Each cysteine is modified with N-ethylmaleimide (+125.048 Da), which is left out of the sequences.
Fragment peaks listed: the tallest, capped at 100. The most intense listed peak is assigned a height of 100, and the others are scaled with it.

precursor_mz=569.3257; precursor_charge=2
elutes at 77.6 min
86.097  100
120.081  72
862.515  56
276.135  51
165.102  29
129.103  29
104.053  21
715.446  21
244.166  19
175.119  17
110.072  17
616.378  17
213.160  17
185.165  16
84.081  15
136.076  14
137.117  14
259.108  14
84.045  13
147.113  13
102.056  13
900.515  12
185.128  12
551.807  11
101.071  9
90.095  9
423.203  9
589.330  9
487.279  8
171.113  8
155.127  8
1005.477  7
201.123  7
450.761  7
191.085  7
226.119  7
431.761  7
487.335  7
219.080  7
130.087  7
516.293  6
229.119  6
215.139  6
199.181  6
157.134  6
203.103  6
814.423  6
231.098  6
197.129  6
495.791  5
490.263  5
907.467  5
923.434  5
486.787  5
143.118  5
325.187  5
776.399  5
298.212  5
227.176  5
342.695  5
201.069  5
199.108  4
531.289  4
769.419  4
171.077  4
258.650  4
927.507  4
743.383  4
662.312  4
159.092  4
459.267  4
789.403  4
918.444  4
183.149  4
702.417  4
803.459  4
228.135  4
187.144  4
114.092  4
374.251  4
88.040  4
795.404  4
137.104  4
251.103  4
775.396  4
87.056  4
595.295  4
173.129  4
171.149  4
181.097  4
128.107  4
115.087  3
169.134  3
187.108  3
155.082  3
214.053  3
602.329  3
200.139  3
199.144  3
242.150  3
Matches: {"FQFVELAKR": 0.99}
Theoretical neutral mass: 1136.6342 Da; Precursor mass error: +2.3 ppm; Protein match: Phenylalanine--tRNA ligase beta subunit (beta-PheRS, Q9VCA5); Location: 97-105; Taxon: Drosophila melanogaster; Observed mass: 1136.637 Da; Residues the ladder does not order: A7-K8
Assigned peaks:
mz,ion
175.119,y(1)
374.251,y(3)
487.335,y(4)
616.378,y(5)
715.446,y(6)
862.515,y(7)
431.761,y(7)^2
495.791,y(8)^2
276.135,b(2)
423.203,b(3)
486.787,y(8)-18^2
487.279,y(8)-17^2
259.108,b(2)-17
84.045,immonium E-18
84.081,immonium K-17
86.097,immonium L/I
101.071,immonium Q
102.056,immonium E
120.081,immonium F

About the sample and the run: Taxonomy: Drosophila melanogaster. Experimental condition: strain: S2R+; material: cells; silac mix: Hakai knockdown (heavy) vs lacZ control knockdown (light), forward. Cleavage enzyme: trypsin. These are HCD spectra acquired on Q Exactive Plus.